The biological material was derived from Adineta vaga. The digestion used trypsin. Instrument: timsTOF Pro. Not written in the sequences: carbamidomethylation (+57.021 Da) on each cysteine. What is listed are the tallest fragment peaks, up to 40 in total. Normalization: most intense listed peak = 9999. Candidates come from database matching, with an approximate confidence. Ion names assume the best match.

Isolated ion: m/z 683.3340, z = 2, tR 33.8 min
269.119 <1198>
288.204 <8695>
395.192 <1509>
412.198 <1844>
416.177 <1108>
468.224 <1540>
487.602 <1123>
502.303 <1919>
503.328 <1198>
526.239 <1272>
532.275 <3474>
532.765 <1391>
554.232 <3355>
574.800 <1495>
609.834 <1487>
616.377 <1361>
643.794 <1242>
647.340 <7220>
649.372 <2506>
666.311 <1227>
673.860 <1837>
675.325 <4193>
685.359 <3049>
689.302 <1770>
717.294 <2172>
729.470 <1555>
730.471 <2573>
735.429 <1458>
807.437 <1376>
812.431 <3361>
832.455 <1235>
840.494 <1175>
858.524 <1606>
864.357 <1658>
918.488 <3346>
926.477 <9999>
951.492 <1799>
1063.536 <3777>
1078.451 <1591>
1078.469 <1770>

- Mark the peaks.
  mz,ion
288.204,y(2) +IR
502.303,y(4) +VD
649.372,y(5) +F
812.431,y(6) +Y
926.477,y(7) +N
1063.536,y(8) +H
532.275,y(8)(2+)
554.232,b(5)
717.294,b(6) +Y
864.357,b(7) +F
1078.451,b(9) +VD
526.239,a(5)
689.302,a(6)

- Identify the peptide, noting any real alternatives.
  1. SNTHNYFVDIR (confidence 99%)